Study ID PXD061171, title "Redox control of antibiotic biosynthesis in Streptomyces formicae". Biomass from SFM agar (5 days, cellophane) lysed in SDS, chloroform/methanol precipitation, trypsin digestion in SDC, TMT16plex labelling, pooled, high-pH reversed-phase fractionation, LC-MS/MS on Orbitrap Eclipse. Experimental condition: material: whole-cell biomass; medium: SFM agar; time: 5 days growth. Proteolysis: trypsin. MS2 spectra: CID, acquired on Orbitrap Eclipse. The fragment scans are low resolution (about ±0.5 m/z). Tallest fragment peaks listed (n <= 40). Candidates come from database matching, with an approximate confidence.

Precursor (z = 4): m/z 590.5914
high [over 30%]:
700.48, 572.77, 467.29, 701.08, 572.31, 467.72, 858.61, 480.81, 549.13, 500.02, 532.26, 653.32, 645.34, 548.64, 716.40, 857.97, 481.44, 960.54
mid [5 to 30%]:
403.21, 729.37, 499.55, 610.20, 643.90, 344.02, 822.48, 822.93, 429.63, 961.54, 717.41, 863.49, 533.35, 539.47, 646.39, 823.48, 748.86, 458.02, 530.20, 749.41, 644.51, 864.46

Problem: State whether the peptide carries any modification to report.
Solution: Yes; a TMTpro tag on the N-terminus.

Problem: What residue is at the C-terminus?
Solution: Arginine (R)

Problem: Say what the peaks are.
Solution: 403.21 (y3) | 532.26 (y4) | 645.34 (y5) | 716.40 (y6) | 863.49 (y7) | 960.54 (y8) | 480.81 (y8^2+) | 458.02 (b5^2+) | 643.90 (b9^2+) | 429.63 (b9^3+) | 700.48 (b10^2+) | 467.29 (b10^3+) | 748.86 (b11^2+) | 500.02 (b11^3+) | 822.48 (b12^2+) | 857.97 (b13^2+) | 610.20 (b14^3+) | 653.32 (b15^3+) | 729.37 (b17^3+) | 533.35 (y4 M+1) | 646.39 (y5 M+1) | 717.41 (y6 M+1) | 864.46 (y7 M+1) | 961.54 (y8 M+1)

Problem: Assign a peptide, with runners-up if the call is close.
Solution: [TMTpro]-RVTRPDGTVLPFALELDR
Chance of being right: 0.99
Competing matches: nothing close

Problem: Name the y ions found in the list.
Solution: y3, y4, y5, y6, y7 and y8.

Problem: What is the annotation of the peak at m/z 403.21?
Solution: The ion y3 gives the peak at m/z 403.21; it corresponds to the last 3 residues (LDR), charge 1+.

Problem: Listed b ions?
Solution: b5, b9, b10, b11, b12, b13, b14, b15 and b17.

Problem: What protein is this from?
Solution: Acetoin dehydrogenase E1 component beta-subunit (KY5_0305, A0A291Q1C3), residues 286 to 303.